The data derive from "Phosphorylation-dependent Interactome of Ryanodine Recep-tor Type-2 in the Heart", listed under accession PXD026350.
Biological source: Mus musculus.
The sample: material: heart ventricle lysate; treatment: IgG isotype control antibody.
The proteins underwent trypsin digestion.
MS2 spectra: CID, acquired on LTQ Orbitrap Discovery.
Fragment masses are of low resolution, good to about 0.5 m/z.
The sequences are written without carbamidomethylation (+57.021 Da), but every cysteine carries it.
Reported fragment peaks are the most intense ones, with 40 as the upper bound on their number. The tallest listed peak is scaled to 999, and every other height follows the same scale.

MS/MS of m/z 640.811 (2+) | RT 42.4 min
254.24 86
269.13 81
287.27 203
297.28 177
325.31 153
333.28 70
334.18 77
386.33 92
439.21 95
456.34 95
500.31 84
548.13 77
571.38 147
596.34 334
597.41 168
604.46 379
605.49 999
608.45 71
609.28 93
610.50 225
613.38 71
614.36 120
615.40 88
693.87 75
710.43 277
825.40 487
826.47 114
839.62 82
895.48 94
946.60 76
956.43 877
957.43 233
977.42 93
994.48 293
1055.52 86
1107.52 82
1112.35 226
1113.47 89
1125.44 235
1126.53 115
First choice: APGVMDNPLVMH, confident, 99%
Monoisotopic mass: 1279.6053 Da
Share of listed intensity explained: 76%
Bonds covered: 10 of 11
Source protein: Myosin-6 (Myh6, Q02566)
Protein positions: 682-693
Cleavage: one end was not made by the enzyme
Residues whose order the peaks leave open: P8-L9
Matched peaks:
m/z 605.49: y11++
m/z 956.43: y8
m/z 825.40: y7
m/z 596.34: y5
m/z 994.48: b10
m/z 710.43: y6
m/z 1125.44: b11
m/z 957.43: y8 isotope
m/z 1112.35: y10
m/z 287.27: y2
m/z 297.28: a4
m/z 597.41: y5 isotope
m/z 325.31: b4
m/z 571.38: b6
m/z 1126.53: b11 isotope
m/z 826.47: y7 isotope
m/z 456.34: b5
m/z 895.48: b9
m/z 977.42: b10-NH3
m/z 386.33: y3
m/z 1113.47: y10 isotope
m/z 1055.52: y9
m/z 1107.52: b11-H2O
m/z 269.13: y2-H2O